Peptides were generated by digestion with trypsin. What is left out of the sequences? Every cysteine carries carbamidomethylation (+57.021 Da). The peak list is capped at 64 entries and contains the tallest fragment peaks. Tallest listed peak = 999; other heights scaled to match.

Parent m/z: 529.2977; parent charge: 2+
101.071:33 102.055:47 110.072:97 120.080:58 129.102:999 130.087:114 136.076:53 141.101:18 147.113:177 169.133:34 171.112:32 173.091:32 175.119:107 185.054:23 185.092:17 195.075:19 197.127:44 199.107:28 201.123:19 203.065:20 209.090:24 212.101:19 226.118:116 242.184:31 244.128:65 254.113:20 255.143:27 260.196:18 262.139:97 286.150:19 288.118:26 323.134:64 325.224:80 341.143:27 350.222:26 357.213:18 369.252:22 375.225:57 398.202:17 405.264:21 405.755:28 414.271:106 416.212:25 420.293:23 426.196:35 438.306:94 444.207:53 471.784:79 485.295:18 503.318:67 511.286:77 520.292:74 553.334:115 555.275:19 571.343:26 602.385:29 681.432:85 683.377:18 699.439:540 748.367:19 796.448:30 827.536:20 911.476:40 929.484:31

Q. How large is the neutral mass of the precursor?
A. 1056.581 Da = 2 × (m/z − 1.00728).

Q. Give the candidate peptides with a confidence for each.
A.
1. DDKPVKIDK, probability 99%

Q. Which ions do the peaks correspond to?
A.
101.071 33 ?
102.055 47 ?
110.072 97 ?
120.080 58 ?
129.102 999 y1-18
130.087 114 y1-17
136.076 53 ?
141.101 18 ?
147.113 177 y1
169.133 34 ?
171.112 32 ?
173.091 32 ?
175.119 107 ?
185.054 23 ?
185.092 17 ?
195.075 19 ?
197.127 44 ?
199.107 28 ?
201.123 19 ?
203.065 20 a2
209.090 24 ?
212.101 19 ?
226.118 116 ?
242.184 31 ?
244.128 65 y2-18
254.113 20 ?
255.143 27 ?
260.196 18 ?
262.139 97 y2
286.150 19 ?
288.118 26 ?
323.134 64 ?
325.224 80 int(KPV)
341.143 27 b3-18
350.222 26 y6^2
357.213 18 y3-18
369.252 22 ?
375.225 57 y3
398.202 17 ?
405.264 21 y7-18^2
405.755 28 y7-17^2
414.271 106 y7^2
416.212 25 ?
420.293 23 ?
426.196 35 ?
438.306 94 int(PVKI)
444.207 53 ?
471.784 79 y8^2
485.295 18 ?
503.318 67 y4
511.286 77 ?
520.292 74 prec-18^2
553.334 115 int(PVKID)
555.275 19 b5
571.343 26 ?
602.385 29 y5
681.432 85 y6-18
683.377 18 b6
699.439 540 y6
748.367 19 ?
796.448 30 b7
827.536 20 y7
911.476 40 b8
929.484 31 ?

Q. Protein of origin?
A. Signal peptidase complex subunit 2 (Spcs2, Q9CYN2), residues 42 to 50.

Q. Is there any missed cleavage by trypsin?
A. 1, namely after K6.